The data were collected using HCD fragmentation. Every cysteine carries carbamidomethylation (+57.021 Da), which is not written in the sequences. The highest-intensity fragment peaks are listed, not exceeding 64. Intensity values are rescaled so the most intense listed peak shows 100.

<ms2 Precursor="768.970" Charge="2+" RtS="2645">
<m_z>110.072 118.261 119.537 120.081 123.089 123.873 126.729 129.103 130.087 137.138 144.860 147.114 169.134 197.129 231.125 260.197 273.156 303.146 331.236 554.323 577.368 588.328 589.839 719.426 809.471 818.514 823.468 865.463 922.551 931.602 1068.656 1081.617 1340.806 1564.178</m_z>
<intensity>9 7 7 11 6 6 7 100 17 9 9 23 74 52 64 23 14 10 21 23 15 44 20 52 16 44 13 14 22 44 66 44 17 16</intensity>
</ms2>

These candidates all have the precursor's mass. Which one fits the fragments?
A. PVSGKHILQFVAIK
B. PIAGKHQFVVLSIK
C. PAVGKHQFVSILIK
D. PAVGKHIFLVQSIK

Result: A, PVSGKHILQFVAIK.

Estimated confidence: 99%
Peaks accounted for: 110.072 (Imm-H), 120.081 (Imm-F), 129.103 (y1-H2O), 130.087 (y1-NH3), 147.114 (y1), 169.134 (a2), 197.129 (b2), 260.197 (y2), 273.156 (internal SGK), 331.236 (y3), 554.323 (b10++), 577.368 (y5), 588.328 (b6-H2O), 719.426 (b7), 818.514 (y7), 931.602 (y8), 1068.656 (y9), 1340.806 (y12)